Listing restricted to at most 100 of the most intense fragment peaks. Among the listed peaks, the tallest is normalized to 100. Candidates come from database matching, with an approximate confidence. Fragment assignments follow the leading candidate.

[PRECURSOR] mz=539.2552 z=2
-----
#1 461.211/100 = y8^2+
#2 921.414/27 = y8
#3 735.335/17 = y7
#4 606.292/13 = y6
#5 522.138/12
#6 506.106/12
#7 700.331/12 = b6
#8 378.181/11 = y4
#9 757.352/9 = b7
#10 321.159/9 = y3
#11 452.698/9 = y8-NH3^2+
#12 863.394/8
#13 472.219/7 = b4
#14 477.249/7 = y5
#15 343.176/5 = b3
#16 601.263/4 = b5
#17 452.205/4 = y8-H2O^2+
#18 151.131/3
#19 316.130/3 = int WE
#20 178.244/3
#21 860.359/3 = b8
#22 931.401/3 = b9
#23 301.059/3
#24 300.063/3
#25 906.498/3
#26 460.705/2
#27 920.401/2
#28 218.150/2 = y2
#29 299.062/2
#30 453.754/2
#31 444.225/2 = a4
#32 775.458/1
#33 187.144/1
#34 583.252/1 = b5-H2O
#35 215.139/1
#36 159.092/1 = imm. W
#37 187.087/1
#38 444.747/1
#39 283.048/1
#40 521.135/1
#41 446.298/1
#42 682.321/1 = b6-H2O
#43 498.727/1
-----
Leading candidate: GVWEEVGCAK
Confidence: 99%
Not ruled out: none
Modifications: none | Formula: C47H72N12O15S | Precursor mass error: -0.2 ppm | Intensity explained: 79% | Bonds covered: 8 of 9 | From protein: Proteasome assembly chaperone 1 (PSMG1, O95456) | Position in protein: 91-100 | Species: Homo sapiens | Neutral mass: 1076.496 Da | Order not shown by the fragments: G1-V2

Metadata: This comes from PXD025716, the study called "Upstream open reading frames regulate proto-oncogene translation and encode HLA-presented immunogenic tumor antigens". Species of origin: Homo sapiens. Sample details: material: CD34-enriched hematopoietic progenitor cells from mobilized blood; clinical group: benign (no hematological malignancy); extract: HLA class I peptides (W6/32 immunoaffinity); method: nano-LC-MS/MS, Orbitrap Fusion Lumos, CID, positive. Note that the peptides were measured with no protease digestion. Fragmentation used: CID.